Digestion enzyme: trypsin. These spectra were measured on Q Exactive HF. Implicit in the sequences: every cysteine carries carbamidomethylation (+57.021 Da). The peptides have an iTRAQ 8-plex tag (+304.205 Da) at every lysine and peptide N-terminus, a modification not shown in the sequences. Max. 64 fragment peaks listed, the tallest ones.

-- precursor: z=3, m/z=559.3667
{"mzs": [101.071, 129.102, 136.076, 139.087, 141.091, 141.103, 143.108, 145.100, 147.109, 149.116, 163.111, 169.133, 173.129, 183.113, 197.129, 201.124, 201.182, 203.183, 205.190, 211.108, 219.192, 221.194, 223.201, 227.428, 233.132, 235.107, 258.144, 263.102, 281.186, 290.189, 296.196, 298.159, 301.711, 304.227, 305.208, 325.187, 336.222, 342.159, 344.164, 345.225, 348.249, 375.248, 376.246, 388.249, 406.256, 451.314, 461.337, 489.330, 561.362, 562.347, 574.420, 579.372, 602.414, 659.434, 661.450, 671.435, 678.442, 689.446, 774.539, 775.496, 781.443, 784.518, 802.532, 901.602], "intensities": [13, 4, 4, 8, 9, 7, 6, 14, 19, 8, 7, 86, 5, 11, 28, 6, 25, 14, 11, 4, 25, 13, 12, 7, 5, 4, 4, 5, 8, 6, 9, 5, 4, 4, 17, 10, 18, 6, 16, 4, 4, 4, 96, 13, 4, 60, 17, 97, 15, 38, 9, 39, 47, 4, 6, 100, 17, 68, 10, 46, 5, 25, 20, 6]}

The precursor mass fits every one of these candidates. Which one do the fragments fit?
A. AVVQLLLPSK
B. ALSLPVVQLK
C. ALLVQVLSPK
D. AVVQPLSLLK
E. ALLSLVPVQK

E, namely ALLSLVPVQK. Number of matched b and y ions: 2 for A, 4 for B, 4 for C, 2 for D and 12 for E.

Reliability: 0.99
Peak labels: 101.07 is immonium Q; 169.13 is int VP-CO; 173.13 is int LS-CO; 183.11 is int LS-H2O; 197.13 is int VP; 201.12 is int LS; 290.19 is y2²⁺; 296.20 is int VPV; 305.21 is whole tag; 325.19 is int PVQ; 348.25 is a1; 376.25 is b1; 388.25 is y4²⁺; 451.31 is y1; 461.34 is a2; 489.33 is b2; 561.36 is y2-H2O; 562.35 is y2-NH3; 574.42 is a3; 579.37 is y2; 602.41 is b3; 661.45 is a4; 671.44 is b4-H2O; 678.44 is y3; 689.45 is b4; 775.50 is y4; 784.52 is b5-H2O; 802.53 is b5; 901.60 is b6